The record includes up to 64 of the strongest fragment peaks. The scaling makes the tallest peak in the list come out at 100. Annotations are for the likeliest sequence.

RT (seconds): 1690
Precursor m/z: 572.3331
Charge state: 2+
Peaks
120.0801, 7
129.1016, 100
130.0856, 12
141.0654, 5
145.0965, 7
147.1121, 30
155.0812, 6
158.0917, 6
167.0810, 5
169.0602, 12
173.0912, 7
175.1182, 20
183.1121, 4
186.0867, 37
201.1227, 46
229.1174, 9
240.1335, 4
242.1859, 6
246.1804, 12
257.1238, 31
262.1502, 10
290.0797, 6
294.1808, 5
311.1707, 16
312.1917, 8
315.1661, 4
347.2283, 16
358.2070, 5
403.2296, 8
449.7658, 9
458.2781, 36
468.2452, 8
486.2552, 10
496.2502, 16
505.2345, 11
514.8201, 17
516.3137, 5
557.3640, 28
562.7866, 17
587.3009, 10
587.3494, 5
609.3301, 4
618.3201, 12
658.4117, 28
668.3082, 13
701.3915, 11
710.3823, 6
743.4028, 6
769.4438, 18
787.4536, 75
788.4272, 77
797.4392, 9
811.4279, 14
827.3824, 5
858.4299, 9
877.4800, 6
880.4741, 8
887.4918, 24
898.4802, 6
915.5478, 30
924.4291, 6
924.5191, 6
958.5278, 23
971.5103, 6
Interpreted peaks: [(147.1121, "y1+"), (246.1804, "y2+"), (347.2283, "y3+"), (557.3640, "y5+"), (658.4117, "y6+"), (787.4536, "y7+"), (915.5478, "y8+"), (458.2781, "y8++"), (514.8201, "y9++"), (229.1174, "b2+"), (486.2552, "b4+"), (587.3009, "b5+"), (797.4392, "b7+"), (898.4802, "b8+"), (129.1016, "y1-H2O+"), (130.0856, "y1-NH3+"), (769.4438, "y7-H2O+"), (449.7658, "y8-NH3++"), (468.2452, "b4-H2O+"), (880.4741, "b8-H2O+"), (201.1227, "a2+"), (242.1859, "int LK"), (294.1808, "int TPI-H2O"), (312.1917, "int TPI")]
Match: DLKETPITVK
Confidence in the match: confident
Formula: C51H90N12O17
Explained intensity: 53%
Cleavages seen: 8 of 9
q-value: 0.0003
Source protein: Zinc metalloprotease (Fjoh_1159, A5FKS9)
Protein positions: 274-283
Measured neutral mass: 1142.652 Da
Further peaks fit a co-eluting peptide: TALDLANSPNK, charge 2, m/z 572.30; its peaks: b2+ 173.0912, y3+ 358.2070, y7+ 743.4028, y8+ 858.4299, y9+ 971.5103

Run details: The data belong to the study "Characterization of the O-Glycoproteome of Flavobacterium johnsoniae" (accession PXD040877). The sample was obtained from Flavobacterium johnsoniae UW101. Sample details: strain: UW101; extract: SDS-PAGE gel bands, trypsin digest. The sample was digested using trypsin. Instrument used: Orbitrap Fusion Lumos.